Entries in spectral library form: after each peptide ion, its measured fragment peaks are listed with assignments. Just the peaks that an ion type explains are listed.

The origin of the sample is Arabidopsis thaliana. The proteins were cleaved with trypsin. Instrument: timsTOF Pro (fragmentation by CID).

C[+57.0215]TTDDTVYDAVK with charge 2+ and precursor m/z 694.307
317.22; 107 y3 | 432.25; 143 y4 | 595.32; 459 y5 | 1025.48; 139 y9 | 1126.54; 1000 y10 | 1227.59; 193 y11
Chance of being right: 0.99